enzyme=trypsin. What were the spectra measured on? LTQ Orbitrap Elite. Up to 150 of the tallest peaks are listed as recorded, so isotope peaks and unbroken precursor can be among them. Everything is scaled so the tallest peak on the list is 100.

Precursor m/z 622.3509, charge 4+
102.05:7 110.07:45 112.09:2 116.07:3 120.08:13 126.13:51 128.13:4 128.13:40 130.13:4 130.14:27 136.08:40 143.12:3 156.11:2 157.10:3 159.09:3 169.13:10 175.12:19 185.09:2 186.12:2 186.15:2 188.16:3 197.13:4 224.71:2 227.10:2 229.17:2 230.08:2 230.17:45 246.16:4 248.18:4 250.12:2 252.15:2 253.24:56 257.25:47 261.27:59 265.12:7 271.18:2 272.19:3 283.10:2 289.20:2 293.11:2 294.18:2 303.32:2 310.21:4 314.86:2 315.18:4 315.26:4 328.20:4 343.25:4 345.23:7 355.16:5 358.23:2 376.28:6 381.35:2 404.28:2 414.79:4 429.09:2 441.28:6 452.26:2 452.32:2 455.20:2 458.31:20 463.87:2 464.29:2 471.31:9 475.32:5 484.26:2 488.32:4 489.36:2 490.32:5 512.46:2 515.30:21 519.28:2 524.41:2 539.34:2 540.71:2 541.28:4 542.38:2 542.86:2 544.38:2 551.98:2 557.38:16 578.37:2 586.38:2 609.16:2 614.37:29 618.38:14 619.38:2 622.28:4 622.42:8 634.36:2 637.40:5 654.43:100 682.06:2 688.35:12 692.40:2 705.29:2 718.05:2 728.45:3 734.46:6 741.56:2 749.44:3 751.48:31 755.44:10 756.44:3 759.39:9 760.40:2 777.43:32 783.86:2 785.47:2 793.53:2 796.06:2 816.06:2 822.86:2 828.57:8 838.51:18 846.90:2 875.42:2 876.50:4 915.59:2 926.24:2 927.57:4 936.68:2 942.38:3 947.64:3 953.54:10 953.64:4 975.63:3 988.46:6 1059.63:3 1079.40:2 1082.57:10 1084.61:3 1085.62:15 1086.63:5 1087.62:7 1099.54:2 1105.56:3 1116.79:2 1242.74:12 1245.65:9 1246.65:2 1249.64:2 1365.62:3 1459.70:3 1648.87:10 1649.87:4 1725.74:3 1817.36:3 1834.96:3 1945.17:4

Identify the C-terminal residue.
R, arginine.

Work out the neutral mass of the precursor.
It is 2485.374 Da, since (m/z − 1.00728) × 4 gives that value.

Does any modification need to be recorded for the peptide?
Yes, the peptide carries a TMT 6/10/11-plex tag on the N-terminus and a TMT 6/10/11-plex tag on K2.

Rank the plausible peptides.
(+229.16)-IK(+229.16)QFHEYEDSPPVLGLR, probability 98%

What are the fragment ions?
102.05 (immonium E) | 110.07 (immonium H) | 112.09 (immonium R-17) | 120.08 (immonium F) | 126.13 (reporter) | 128.13 (reporter) | 128.13 (reporter) | 130.13 (reporter) | 130.14 (reporter) | 136.08 (immonium Y) | 157.10 (int(SP-28)) | 169.13 (int(PV-28)) | 175.12 (y1) | 185.09 (int(SP)) | 197.13 (int(PV)) | 230.17 (whole tag) | 265.12 (int(EY-28)) | 271.18 (y2-17) | 293.11 (int(EY)) | 294.18 (int(PPV)) | 310.21 (int(PVL)) | 315.26 (a1) | 328.20 (y3-17) | 343.25 (b1) | 345.23 (y3) | 414.79 (b3^2) | 441.28 (y4-17) | 458.31 (y4) | 464.29 (int(PPVLG)) | 488.32 (b4^2) | 557.38 (y5) | 637.40 (y6-17) | 654.43 (y6) | 734.46 (y7-17) | 751.48 (y7) | 828.57 (b3) | 838.51 (y8) | 953.54 (y9) | 975.63 (b4) | 1082.57 (y10) | 1245.65 (y11) | 1246.65 (y11 iso1) | 1648.87 (b9) | 1649.87 (b9 iso1)

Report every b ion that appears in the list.
b1, b3, b4 and b9.